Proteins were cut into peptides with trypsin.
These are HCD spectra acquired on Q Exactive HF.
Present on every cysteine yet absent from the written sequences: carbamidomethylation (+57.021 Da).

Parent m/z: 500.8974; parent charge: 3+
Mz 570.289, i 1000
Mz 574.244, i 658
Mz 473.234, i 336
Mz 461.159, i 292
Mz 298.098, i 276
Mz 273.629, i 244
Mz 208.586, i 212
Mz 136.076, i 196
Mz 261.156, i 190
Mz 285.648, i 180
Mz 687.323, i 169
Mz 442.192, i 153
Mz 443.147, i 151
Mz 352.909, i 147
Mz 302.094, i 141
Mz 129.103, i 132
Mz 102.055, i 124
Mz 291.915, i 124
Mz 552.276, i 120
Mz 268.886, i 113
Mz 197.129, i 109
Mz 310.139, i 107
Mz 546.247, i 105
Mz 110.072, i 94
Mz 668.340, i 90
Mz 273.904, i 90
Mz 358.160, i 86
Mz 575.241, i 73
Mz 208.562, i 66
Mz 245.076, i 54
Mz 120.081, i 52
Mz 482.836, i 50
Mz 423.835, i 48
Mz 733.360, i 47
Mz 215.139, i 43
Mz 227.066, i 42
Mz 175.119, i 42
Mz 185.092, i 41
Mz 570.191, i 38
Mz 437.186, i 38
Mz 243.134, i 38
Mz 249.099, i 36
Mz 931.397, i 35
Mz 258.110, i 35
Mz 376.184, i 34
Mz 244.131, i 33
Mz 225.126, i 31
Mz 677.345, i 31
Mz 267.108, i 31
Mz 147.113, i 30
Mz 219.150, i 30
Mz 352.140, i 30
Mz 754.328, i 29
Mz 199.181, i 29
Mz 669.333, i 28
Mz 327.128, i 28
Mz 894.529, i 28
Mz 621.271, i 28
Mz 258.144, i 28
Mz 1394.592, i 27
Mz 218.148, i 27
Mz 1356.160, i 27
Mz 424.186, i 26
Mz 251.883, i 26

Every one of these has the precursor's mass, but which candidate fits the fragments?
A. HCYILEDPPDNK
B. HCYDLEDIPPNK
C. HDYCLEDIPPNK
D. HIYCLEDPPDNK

Final answer: A, HCYILEDPPDNK. Compare the matched b and y ions: 11 for A, 4 for B, 3 for C and 9 for D.

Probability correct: 99%
Matched peaks: y1 +K 147.11 | y2 +N 261.16 | y3 +D 376.18 | y4 +P 473.23 | y5 +P 570.29 | y5++ 285.65 | b2 +HC 298.10 | b3 +Y 461.16 | b4 +I 574.24 | b5 +L 687.32 | b7 +ED 931.40 | y1-H2O 129.10 | y2-NH3 244.13 | y5-H2O 552.28 | b3-H2O 443.15 | a4 546.25 | internal-LE-CO 215.14 | internal-ED-H2O 227.07 | internal-LE 243.13 | internal-ED 245.08 | internal-DPP 310.14 | internal-PDN 327.13 | internal-LED 358.16 | internal-PPDN 424.19 | internal-CYI 437.19 | immonium E 102.06 | immonium H 110.07 | immonium Y 136.08